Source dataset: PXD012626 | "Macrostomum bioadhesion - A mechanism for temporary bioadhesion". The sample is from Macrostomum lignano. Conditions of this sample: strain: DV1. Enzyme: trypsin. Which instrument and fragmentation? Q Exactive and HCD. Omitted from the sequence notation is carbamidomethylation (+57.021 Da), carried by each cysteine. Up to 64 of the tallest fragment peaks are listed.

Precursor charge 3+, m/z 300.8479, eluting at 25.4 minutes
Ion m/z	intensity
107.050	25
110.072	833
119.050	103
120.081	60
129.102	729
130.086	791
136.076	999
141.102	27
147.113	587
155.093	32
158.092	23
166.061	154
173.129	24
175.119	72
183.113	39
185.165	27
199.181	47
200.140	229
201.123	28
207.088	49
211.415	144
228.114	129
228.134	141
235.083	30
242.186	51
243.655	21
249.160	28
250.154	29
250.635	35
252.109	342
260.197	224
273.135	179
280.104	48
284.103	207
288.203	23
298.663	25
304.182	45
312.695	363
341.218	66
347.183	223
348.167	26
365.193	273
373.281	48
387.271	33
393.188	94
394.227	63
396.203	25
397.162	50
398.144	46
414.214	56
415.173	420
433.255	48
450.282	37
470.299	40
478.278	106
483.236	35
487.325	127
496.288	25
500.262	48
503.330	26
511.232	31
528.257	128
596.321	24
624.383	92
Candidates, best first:
1. LYHNLLK (99%)
PTMs: none | Chemical formula: C43H69N11O10 | Error: -1.1 ppm | Explained intensity: 75% | Bonds covered: 6 of 6 | Measured neutral mass: 899.522 Da | Residues the ladder does not order: none
Interpreted peaks:
136.076	immonium Y
110.072	immonium H
130.086	y_1-NH3
129.102	y_1-H2O
147.113	y_1
415.173	int. YHN
312.695	y_5 2+
252.109	int. HN
365.193	int. HNL
200.140	int. NL-CO
260.197	y_2
228.134	int. NL
528.257	b_4
487.325	y_4
478.278	int. HNLL
624.383	y_5
341.218	int. NLL
394.227	y_6 2+
414.214	b_3
242.186	y_2-H2O
500.262	a_4
373.281	y_3
304.182	y_5-NH3 2+
470.299	y_4-NH3
511.232	b_4-NH3
249.160	a_2
396.203	b_3-H2O